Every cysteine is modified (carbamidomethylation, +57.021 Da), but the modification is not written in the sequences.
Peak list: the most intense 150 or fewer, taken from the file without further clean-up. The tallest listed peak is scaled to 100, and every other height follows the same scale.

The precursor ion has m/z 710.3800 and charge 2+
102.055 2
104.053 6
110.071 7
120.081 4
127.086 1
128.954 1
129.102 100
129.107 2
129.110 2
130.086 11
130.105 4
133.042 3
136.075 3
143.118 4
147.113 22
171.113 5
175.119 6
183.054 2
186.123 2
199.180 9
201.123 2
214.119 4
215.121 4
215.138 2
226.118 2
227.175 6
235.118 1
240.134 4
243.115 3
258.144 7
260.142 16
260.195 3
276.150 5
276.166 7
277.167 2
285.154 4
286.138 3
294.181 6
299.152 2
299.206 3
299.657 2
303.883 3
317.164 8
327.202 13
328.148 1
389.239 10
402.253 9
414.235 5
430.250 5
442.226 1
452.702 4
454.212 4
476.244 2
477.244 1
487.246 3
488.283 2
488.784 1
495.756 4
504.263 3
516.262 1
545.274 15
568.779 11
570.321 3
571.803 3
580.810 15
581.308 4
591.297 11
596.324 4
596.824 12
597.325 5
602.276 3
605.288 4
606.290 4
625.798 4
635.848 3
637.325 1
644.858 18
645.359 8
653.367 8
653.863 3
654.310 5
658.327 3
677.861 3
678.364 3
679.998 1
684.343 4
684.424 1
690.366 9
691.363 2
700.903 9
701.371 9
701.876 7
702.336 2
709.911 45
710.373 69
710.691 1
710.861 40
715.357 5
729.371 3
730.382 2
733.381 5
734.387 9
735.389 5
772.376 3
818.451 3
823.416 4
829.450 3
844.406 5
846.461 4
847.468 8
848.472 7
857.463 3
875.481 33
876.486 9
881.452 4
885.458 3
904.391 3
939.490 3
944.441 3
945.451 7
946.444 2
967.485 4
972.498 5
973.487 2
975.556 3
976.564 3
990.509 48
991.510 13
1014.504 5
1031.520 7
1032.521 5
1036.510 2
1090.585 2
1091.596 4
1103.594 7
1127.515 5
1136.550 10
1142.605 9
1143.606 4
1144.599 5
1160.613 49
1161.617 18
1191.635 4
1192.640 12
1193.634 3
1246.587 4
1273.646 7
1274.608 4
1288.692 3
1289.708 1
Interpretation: MKGLN[+0.9840]GKVSDLEK 0.99
Modifications: deamidation on N5; Calculated mass: 1418.7439 Da; Explained intensity: 57%; Protein: Spectrin alpha chain, non-erythrocytic 1 (SPTAN1, Q13813); Organism: Homo sapiens; Neutral mass: 1418.745 Da; Stretches of unproven order: G6-K7
Annotated peaks: 129.102 y1-H2O | 710.373 precursor++ | 1160.613 y11 | 990.509 y9 | 875.481 y8 | 147.113 y1 | 644.858 y12++ | 1161.617 y11 isotope | 260.142 b2 | 545.274 b5 | 580.810 y11++ | 991.510 y9 isotope | 130.086 y1-NH3 | 591.297 y5 | 389.239 y3 | 690.366 y6 | 876.486 y8 isotope | 701.371 precursor-H2O++ | 402.253 a4 | 1142.605 y11-H2O | 645.359 y12++ isotope | 317.164 b3 | 258.144 y2-H2O | 1103.594 y10 | 701.876 precursor-H2O++ isotope | 1031.520 b10 | 1273.646 b12 | 104.053 imm. M | 972.498 y9-H2O | 414.235 internal KGLN[+0.9840] | 430.250 b4 | 1144.599 b11 | 171.113 internal GL | 1032.521 b10 isotope | 143.118 internal GL-CO | 581.308 y11++ isotope | 495.756 y9++ | 1143.606 y11-H2O isotope | 299.206 internal KGL | 243.115 b2-NH3 | 571.803 y11-H2O++ | 857.463 y8-H2O | 504.263 y4 | 635.848 y12-H2O++ | 286.138 internal GLN[+0.9840] | 186.123 internal KG | 973.487 y9-NH3 | 299.152 b3-H2O | 102.055 imm. E | 516.262 b10++ | 637.325 b12++

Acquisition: Organism of origin: Homo sapiens. Experimental condition: material: right atrium biopsy; clinical group: mitral valve regurgitation; fraction: 11. Enzyme: trypsin. The fragmentation method was HCD, and the measurements were made on Q Exactive.